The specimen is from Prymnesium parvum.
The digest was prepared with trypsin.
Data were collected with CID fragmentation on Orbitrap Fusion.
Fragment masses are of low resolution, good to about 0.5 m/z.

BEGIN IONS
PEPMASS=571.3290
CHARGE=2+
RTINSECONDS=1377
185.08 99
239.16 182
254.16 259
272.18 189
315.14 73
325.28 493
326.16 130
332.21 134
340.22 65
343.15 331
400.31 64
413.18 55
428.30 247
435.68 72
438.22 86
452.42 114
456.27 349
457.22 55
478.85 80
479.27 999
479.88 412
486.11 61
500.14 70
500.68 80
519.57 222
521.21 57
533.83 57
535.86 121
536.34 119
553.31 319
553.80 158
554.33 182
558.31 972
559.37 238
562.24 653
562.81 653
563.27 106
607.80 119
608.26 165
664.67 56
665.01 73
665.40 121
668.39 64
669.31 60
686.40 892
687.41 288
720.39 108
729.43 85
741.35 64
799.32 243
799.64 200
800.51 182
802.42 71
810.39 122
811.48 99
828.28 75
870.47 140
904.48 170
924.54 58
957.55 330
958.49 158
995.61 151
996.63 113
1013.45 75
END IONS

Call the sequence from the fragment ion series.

Since the precursor at m/z 571.3290 has charge 2+, its neutral mass is 1140.643 Da.

y series from the C-terminal end, starting value H2O + H+ (19.018):
y ion 332.21: +313.19 = unidentified residues
y ion 558.31: +226.10 = a gap that may be E + P, or L/I + L/I (this step gives no order)
y ion 686.40: +128.09 = K/Q
y ion 870.47: +184.07 = a gap that may be A + L/I, or P + S (this step gives no order)
y ion 957.55: +87.08 = S
Delta (MH+ - last y): 184.10 = a gap that may be A + L/I, or P + S (this step gives no order)

b fragments, read from the N-terminus, starting with one proton (1.007):
b2 185.08: +184.07 = a gap that may be A + L/I, or P + S (this step gives no order)
b3 272.18: +87.10 = S
b4 343.15: +70.97 = A
b5 456.27: +113.12 = L/I
b ion 810.39: +354.12 = unidentified residues
b ion 924.54: +114.15 = N
b ion 995.61: +71.07 = A
Delta mass, final b ion to full peptide (MH+ minus water): 128.03 = K/Q

The steps fix [184.07]SAL(K/Q)[226.10]NA(K/Q), where a mass stands for residues that they leave open. Any L could be I.

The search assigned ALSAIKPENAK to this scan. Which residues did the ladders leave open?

184.07 = AL (calculated 184.121)
226.10 = PE (calculated 226.095)
The whole peptide comes to 1140.650 Da, against 1140.643 measured.

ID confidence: 99%
Marked peaks: 332.21 is y3, 558.31 is y5, 686.40 is y6, 400.31 is y7^2, 870.47 is y8, 435.68 is y8^2, 957.55 is y9, 479.27 is y9^2, 535.86 is y10^2, 185.08 is b2, 272.18 is b3, 343.15 is b4, 456.27 is b5, 810.39 is b8, 924.54 is b9, 995.61 is b10, 668.39 is y6-H2O, 254.16 is b3-H2O, 325.28 is b4-H2O, 438.22 is b5-H2O, 428.30 is a5, 562.24 is parent-H2O^2, 457.22 is b5 isotope, 559.37 is y5 isotope, 687.41 is y6 isotope, 958.49 is y9 isotope, 996.63 is b10 isotope